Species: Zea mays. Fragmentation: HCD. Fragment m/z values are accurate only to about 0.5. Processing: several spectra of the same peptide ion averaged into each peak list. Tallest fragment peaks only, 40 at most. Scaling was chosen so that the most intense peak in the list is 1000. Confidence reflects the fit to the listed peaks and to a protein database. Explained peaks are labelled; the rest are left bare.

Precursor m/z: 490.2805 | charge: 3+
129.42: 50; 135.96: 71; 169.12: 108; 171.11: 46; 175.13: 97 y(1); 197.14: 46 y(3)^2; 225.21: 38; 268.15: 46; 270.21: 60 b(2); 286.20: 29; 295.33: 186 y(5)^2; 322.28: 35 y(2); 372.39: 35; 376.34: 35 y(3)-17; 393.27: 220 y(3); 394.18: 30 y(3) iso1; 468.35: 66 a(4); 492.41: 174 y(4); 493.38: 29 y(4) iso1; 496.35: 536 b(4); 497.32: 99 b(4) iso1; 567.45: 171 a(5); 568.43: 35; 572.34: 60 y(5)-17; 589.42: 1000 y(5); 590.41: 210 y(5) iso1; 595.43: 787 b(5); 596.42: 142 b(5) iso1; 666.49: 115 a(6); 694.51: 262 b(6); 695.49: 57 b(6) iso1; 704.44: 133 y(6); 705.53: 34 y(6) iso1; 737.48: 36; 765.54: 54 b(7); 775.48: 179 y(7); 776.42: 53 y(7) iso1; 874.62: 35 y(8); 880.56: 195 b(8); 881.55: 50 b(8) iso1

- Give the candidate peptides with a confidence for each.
    RIPEVVADPVAFR	0.99

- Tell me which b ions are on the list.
  b2, b4, b5, b6, b7 and b8.

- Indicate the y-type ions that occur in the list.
  y1, y2, y3, y4, y5, y6, y7 and y8.

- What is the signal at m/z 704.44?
  It is y(6) at m/z 704.44: the last 6 residues (DPVAFR), charge 1+.